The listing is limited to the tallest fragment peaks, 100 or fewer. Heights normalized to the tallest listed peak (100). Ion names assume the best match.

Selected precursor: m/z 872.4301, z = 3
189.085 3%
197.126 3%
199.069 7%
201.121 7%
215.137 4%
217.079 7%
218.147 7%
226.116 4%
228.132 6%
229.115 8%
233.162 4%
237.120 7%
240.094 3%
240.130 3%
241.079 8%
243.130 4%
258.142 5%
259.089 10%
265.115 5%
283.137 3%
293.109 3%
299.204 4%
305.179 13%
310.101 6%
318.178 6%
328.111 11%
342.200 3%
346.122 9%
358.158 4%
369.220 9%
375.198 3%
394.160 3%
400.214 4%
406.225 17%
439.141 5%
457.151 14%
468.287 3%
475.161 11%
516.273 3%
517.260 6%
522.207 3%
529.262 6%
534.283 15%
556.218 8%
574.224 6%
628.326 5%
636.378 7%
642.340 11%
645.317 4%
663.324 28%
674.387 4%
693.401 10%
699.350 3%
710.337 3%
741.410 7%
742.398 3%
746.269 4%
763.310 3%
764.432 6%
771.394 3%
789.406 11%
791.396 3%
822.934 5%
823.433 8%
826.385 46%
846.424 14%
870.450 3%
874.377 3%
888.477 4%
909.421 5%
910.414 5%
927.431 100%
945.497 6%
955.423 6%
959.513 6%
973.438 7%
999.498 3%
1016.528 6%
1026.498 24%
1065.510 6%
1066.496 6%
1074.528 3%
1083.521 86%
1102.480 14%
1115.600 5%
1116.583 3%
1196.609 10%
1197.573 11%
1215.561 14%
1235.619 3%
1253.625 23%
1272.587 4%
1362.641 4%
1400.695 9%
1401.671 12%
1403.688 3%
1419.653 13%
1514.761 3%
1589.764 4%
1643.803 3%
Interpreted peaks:
218.147: y2
305.179: y3
406.225: y4
534.283: y5
663.324: y6
826.385: y7
927.431: y8
1026.498: y9
1083.521: y10
1196.609: y11
1253.625: y12
1400.695: y13
217.079: b2
346.122: b3
475.161: b4
574.224: b5
746.269: b7
874.377: b8
973.438: b9
1102.480: b10
1215.561: b11
1362.641: b12
1419.653: b13
1589.764: b15
201.121: y2-NH3
516.273: y5-H2O
517.260: y5-NH3
645.317: y6-H2O
909.421: y8-H2O
910.414: y8-NH3
1065.510: y10-H2O
1066.496: y10-NH3
1235.619: y12-H2O
199.069: b2-H2O
328.111: b3-H2O
457.151: b4-H2O
556.218: b5-H2O
955.423: b9-H2O
189.085: a2
215.137: int(EL-CO)
228.132: int(GLG)
229.115: int(EV)
237.120: int(TY-CO)
240.130: int(GVT-H2O)
241.079: int(EE-H2O)
243.130: int(EL)
258.142: int(GVT)
259.089: int(EE)
265.115: int(TY)
293.109: int(YE)
318.178: int(LFG)
342.200: int(VEL)
358.158: int(EEV)
375.198: int(FGLG)
394.160: int(TYE)
400.214: int(VGDK)
Plausible peptides:
* ESEEVGDKVELFGLGVTYEQTSAK: 99%
Elemental formula: C114H179N27O43
Theoretical neutral mass: 2614.2650 Da
Precursor error: +1.3 ppm
Protein: Microtubule-associated protein 2 (Map2, P15146)
Residues: 982-1005

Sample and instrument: Organisms in this study: Macaca mulatta and Rattus norvegicus. Digestion was done with trypsin. Measured on Q Exactive.